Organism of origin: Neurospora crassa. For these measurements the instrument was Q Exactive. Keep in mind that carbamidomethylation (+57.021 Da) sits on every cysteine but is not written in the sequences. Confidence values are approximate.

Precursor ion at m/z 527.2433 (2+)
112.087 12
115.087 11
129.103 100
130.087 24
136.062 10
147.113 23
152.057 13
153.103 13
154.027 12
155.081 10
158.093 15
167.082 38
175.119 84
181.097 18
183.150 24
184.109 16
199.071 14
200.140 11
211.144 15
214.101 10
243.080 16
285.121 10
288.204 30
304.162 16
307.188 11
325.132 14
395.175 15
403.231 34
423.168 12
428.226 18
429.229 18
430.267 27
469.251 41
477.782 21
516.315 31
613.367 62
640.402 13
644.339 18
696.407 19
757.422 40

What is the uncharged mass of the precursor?
A neutral mass of 1052.472 Da follows from (m/z − 1.00728) × 2.

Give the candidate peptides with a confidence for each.
QMT[Phospho]PIVER (confidence 99%)

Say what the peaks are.
175.119 is y1 | 304.162 is y2 | 403.231 is y3 | 516.315 is y4 | 613.367 is y5 | 307.188 is y5^2 | 158.093 is y1-NH3 | 696.407 is y6-H3PO4 | 243.080 is b2-NH3 | 112.087 is R-NH3 immonium